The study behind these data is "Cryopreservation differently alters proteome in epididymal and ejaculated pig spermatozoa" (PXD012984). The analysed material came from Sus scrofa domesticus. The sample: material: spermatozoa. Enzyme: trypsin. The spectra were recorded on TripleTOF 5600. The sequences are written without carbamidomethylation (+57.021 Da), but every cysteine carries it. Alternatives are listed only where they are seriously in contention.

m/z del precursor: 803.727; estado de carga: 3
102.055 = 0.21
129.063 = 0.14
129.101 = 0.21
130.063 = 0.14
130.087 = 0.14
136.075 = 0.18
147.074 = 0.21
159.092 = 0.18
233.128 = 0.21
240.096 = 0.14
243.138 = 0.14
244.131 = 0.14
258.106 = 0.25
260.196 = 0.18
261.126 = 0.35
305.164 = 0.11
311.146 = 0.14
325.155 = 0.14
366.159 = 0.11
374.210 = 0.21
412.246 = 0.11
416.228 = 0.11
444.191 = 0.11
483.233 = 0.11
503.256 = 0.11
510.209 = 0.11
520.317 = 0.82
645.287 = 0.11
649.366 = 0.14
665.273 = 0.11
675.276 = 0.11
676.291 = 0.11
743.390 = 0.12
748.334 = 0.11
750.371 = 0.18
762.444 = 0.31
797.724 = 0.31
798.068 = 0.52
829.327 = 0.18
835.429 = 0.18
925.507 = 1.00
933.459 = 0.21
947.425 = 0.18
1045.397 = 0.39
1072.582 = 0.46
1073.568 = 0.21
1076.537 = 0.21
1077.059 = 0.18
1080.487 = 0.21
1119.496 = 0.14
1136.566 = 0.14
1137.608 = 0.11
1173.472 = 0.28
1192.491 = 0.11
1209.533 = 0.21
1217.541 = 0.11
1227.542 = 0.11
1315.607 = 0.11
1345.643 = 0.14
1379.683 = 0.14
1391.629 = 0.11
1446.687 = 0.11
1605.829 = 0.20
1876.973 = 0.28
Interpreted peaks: {"y2 +LK": 260.196, "y4 +PY": 520.317, "y5 +E": 649.366, "y6 +L": 762.444, "y7 +Y": 925.507, "y8 +F": 1072.582, "y16^2": 1076.537, "b2 +EQ": 258.106, "b3 +W": 444.191, "b7^2": 483.233, "b9 +ED": 1209.533, "y1-NH3": 130.087, "b2-H2O": 240.096, "b7-H2O": 947.425, "b9-NH3": 1192.491, "a1": 102.055, "p-H2O^3": 797.724, "p-NH3^3": 798.068, "internal PYL": 374.210, "internal YLEP": 503.256, "imm Y": 136.075, "imm W": 159.092}
Best match: EQWTKYEEDKFYLEPYLK [fairly high]
Calculated monoisotopic mass: 2408.1576 Da
Share of listed intensity explained: 48%
Bonds covered: 10 of 17
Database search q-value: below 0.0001
Measured neutral mass: 2408.159 Da